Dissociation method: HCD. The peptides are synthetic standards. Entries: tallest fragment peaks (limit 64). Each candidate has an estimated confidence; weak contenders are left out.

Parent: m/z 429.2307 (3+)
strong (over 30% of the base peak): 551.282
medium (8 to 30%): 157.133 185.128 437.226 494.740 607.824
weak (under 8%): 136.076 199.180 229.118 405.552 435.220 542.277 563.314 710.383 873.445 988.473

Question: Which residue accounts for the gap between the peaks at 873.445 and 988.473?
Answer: Observed 115.028, residue mass 115.027, matched to aspartate (D).

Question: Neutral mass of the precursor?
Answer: Computed: 1284.670 Da. Method: (m/z − 1.00728) × 3.

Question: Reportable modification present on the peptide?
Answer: No reportable modification.

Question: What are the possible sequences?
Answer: ALIDYFKNSSK, almost certain

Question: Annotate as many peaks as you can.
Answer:
y4	435.22
y5	563.31
y6	710.38
y7	873.45
y7 2+	437.23
y8	988.47
y8 2+	494.74
y9 2+	551.28
y10 2+	607.82
y10 3+	405.55
b2	185.13
y9-H2O 2+	542.28
a2	157.13
int(ID)	229.12
immonium Y	136.08